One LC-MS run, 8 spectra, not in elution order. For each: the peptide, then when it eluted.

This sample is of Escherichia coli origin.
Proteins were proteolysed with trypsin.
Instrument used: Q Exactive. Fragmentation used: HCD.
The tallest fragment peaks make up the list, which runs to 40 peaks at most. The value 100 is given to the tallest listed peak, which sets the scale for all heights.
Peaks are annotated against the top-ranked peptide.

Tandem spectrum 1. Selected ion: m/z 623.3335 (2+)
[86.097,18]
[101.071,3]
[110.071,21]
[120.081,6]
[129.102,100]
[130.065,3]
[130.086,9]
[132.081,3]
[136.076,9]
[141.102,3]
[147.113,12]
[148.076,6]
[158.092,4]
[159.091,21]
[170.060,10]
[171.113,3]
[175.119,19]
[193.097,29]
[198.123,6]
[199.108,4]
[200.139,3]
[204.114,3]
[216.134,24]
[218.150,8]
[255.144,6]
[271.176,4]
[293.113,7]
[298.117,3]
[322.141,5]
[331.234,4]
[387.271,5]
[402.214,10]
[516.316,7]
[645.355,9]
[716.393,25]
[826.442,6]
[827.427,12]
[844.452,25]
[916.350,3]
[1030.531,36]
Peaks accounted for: 86.10: imm L/I, 101.07: imm Q, 158.09: y1-17, 159.09: imm W, 175.12: y1, 198.12: b2-18, 199.11: b2-17, 216.13: b2, 271.18: y2-17, 387.27: y3, 402.21: b3, 516.32: y4, 645.36: y5, 716.39: y6, 826.44: y7-18, 827.43: y7-17, 844.45: y7, 1030.53: y8
Interpretation: SKWQAEEVLR
Probability: 0.99
tR = 29.6 min

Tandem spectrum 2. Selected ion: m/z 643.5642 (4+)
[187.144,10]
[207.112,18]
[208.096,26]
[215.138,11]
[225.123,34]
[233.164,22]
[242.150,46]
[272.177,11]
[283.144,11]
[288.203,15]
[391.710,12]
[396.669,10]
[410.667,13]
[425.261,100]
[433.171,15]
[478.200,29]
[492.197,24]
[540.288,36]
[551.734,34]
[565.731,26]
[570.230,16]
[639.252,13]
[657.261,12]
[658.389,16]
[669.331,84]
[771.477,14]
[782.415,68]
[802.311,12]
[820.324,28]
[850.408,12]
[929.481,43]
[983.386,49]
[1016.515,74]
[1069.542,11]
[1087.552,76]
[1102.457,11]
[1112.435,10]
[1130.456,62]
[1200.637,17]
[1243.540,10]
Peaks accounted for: 225.12: b2-17, 242.15: b2, 288.20: y2, 391.71: y6^2+, 425.26: y3, 433.17: internal PGYD, 540.29: y4, 570.23: internal PGYDH, 657.26: internal PGYDHS, 669.33: y5, 782.42: y6, 929.48: y7, 1016.52: y8, 1069.54: y9-18, 1087.55: y9, 1200.64: y10
Interpretation: IQPGYDHSYYFIASFIEDHLR
Probability: 0.99
tR = 76.6 min

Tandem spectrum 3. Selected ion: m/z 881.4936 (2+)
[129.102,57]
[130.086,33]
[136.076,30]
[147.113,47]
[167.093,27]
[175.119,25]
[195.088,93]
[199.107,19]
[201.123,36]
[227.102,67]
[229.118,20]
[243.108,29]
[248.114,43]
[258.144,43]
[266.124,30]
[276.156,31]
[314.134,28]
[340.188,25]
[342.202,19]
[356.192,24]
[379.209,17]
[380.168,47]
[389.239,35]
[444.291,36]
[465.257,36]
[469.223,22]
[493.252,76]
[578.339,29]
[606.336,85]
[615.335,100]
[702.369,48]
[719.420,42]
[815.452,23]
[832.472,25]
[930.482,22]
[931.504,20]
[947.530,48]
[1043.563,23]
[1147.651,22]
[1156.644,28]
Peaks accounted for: 129.10: y1-18, 130.09: y1-17, 147.11: y1, 167.09: a2, 195.09: b2, 199.11: internal PE-28, 201.12: internal IS, 227.10: internal PE, 229.12: internal LD, 243.11: internal GAN, 248.11: b3-18, 258.14: y2-18, 266.12: b3, 276.16: y2, 314.13: internal SPE, 340.19: internal PEI, 342.20: internal LLD, 356.19: internal GANL, 380.17: b4, 389.24: y3, 465.26: a5, 493.25: b5, 578.34: a6, 606.34: b6, 615.34: y5, 702.37: y6, 719.42: b7, 815.45: y7, 930.48: y8, 947.53: b9, 1043.56: y9, 1147.65: b11, 1156.64: y10
Interpretation: HGANLILLDISPEIEK
Probability: 0.99
tR = 65.9 min

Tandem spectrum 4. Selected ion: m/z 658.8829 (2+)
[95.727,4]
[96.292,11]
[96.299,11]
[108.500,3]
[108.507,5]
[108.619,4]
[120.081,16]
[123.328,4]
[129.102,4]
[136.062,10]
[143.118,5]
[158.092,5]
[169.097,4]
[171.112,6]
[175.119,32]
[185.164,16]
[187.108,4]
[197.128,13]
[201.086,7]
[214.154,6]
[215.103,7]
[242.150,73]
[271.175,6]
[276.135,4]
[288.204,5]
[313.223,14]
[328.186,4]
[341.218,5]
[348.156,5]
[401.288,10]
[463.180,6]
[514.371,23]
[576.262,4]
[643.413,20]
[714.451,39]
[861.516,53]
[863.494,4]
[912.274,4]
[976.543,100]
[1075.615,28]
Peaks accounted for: 120.08: imm F, 143.12: internal GL-28, 158.09: y1-17, 171.11: internal GL, 175.12: y1, 187.11: internal VD-28, 201.09: internal AE, 214.15: a3, 215.10: internal VD, 242.15: b3, 271.18: y2-17, 288.20: y2, 313.22: a4, 328.19: internal LVD, 341.22: b4, 348.16: internal FAE, 401.29: y3, 463.18: internal DFAE, 514.37: y4, 643.41: y5, 714.45: y6, 861.52: y7, 976.54: y8, 1075.62: y9
Interpretation: AGLVDFAELLLR
Probability: 0.99
tR = 81.2 min

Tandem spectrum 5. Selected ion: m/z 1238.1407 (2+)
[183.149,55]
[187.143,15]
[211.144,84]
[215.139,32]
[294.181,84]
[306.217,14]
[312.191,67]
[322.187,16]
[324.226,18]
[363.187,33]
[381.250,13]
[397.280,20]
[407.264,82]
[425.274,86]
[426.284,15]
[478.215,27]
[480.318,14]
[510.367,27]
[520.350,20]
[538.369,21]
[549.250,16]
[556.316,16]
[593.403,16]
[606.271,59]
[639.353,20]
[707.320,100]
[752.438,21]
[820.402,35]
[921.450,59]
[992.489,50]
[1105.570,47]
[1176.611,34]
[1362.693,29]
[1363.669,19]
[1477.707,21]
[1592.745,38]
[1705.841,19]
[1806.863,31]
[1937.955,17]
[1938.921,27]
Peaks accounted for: 183.15: a2, 187.14: internal LT-28, 211.14: b2, 215.14: internal LT, 294.18: internal PLT-18, 306.22: b3-18, 312.19: internal PLT, 324.23: b3, 363.19: y3, 397.28: a4, 407.26: b4-18, 425.27: b4, 478.22: y4, 520.35: b5-18, 549.25: y5, 556.32: internal PLTLM, 606.27: y6, 707.32: y7, 752.44: b7-18, 820.40: y8, 921.45: y9, 992.49: y10, 1105.57: y11, 1176.61: y12, 1362.69: y13, 1477.71: y14, 1592.75: y15, 1705.84: y16, 1806.86: y17
Interpretation: LPLTLMTLDDWALATITGADSEK
Probability: 0.99
tR = 82.8 min

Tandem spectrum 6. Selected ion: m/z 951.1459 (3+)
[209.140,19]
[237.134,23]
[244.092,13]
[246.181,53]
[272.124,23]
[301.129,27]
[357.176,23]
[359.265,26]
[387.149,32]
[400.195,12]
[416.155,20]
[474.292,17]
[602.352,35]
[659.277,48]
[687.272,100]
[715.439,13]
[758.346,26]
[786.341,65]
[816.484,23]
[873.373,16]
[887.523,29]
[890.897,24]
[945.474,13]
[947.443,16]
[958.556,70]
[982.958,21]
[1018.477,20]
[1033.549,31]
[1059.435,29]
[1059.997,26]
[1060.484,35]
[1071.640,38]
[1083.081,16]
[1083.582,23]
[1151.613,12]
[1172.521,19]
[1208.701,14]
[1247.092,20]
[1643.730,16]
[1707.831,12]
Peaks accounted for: 209.14: internal HV-28, 237.13: internal HV, 244.09: internal GAD, 246.18: y2, 272.12: b3, 301.13: internal YH, 357.18: internal IGAD, 359.27: y3, 387.15: b4, 400.20: internal YHV, 416.16: internal DYH, 474.29: y4, 602.35: y6, 659.28: a6, 687.27: b6, 715.44: y7, 758.35: a7, 786.34: b7, 816.48: y8, 873.37: b8, 887.52: y9, 890.90: b17^2+, 945.47: p-17^3+, 947.44: b18^2+, 958.56: y10, 982.96: b19^2+, 1018.48: b20^2+, 1033.55: y21^2+, 1059.44: b10, 1060.00: b21-18^2+, 1060.48: b21-17^2+, 1071.64: y11, 1083.08: y22^2+, 1083.58: y22^2+ isotope, 1151.61: y23^2+, 1172.52: b11, 1208.70: y12, 1247.09: b25^2+, 1643.73: b16
Interpretation: DGVDYHVSADLTGQANHLAATIGADIVK
Probability: 0.99
tR = 74.8 min

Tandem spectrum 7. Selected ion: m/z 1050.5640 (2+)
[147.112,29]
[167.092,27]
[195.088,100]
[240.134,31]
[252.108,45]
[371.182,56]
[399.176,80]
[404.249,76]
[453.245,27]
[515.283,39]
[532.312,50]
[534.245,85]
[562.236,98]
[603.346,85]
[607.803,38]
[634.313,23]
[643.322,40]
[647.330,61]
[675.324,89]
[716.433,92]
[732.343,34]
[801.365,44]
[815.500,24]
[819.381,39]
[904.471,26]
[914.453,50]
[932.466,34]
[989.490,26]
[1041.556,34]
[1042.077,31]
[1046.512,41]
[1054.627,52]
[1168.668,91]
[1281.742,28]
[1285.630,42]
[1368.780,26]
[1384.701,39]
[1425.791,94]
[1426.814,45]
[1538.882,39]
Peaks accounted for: 147.11: y1, 167.09: a2, 195.09: b2, 240.13: internal PAA, 252.11: b3, 371.18: a4, 399.18: b4, 404.25: y4, 515.28: y5-17, 532.31: y5, 534.25: a5, 562.24: b5, 603.35: y6, 607.80: b13^2+, 634.31: b14-18^2+, 643.32: b14^2+, 647.33: a6, 675.32: b6, 716.43: y7, 732.34: b7, 801.37: b8-18, 815.50: y8, 819.38: b8, 904.47: a9, 914.45: b9-18, 932.47: b9, 989.49: b10, 1041.56: p-18^2+, 1046.51: b11, 1054.63: y11, 1168.67: y13, 1281.74: y14, 1285.63: b14, 1368.78: y15, 1384.70: b15, 1425.79: y16, 1538.88: y17
Interpretation: HGGFYLGSIGGPAAVLAQGSIK
Probability: 0.98
tR = 67.3 min

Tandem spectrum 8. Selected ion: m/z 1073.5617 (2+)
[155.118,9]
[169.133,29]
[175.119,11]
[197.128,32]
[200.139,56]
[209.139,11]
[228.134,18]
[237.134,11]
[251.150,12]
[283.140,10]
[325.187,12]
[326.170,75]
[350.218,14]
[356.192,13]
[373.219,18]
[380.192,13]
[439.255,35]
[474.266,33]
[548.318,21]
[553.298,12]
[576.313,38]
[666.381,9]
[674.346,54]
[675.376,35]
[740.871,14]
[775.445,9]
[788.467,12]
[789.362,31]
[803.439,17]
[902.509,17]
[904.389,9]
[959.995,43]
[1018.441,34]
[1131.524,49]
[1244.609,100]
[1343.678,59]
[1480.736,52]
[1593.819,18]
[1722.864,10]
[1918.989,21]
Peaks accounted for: 169.13: internal PV-28, 175.12: y1, 197.13: internal PV, 200.14: a2, 209.14: internal HV-28, 228.13: b2, 237.13: internal HV, 251.15: internal LH, 325.19: b3, 326.17: internal PVE, 350.22: internal LHV, 356.19: y3-17, 373.22: y3, 380.19: internal ELH, 439.26: internal IPVE, 474.27: y4, 553.30: b5, 576.31: internal PVELH, 666.38: b6, 674.35: y6, 740.87: y13^2+, 775.45: a7, 803.44: b7, 902.51: b8, 960.00: y17^2+, 1018.44: y9, 1131.52: y10, 1244.61: y11, 1343.68: y12, 1480.74: y13, 1593.82: y14, 1722.86: y15, 1918.99: y17
Interpretation: NIPVELHVLLNDDAETPTR
Probability: 0.99
tR = 62.9 min